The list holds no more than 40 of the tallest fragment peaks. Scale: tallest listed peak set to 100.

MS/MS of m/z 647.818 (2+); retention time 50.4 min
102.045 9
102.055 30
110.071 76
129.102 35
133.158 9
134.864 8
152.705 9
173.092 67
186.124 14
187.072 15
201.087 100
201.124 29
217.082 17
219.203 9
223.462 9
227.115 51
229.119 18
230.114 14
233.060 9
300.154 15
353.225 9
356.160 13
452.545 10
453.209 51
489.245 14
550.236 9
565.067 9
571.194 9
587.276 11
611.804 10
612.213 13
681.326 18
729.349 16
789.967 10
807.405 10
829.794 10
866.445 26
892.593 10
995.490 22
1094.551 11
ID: AEVEGKDLPEHA 0.99
Elemental formula: C55H87N15O21
Calculated monoisotopic mass: 1293.6201 Da
Matched intensity: 70%
Backbone bonds with an ion: 8 of 11
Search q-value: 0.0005
Protein: Heterogeneous nuclear ribonucleoprotein U (HNRNPU, Q00839)
Position in protein: 621-632
Species: Homo sapiens
Neutral mass: 1293.621 Da
Order not shown by the fragments: A1-E2, G5-K6, H11-A12
What each peak is: {"201.09": "b_2", "110.07": "imm H", "173.09": "a_2", "453.21": "y_4", "227.12": "y_2", "102.06": "imm E", "201.12": "int(EV-CO)", "866.45": "y_8", "995.49": "y_9", "229.12": "int(EV)", "681.33": "y_6", "729.35": "b_7", "300.15": "b_3", "187.07": "int(EG)", "489.25": "y_9-H2O++", "186.12": "int(GK)", "356.16": "y_3", "1094.55": "y_10"}

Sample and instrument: The biological source of the sample is Homo sapiens. Recorded for this sample: material: peripheral blood mononuclear cells; clinical group: acute myeloid leukemia; extract: HLA-bound peptides (immunoprecipitation). Which protease was used? None; the peptides were measured undigested. Fragmented using HCD.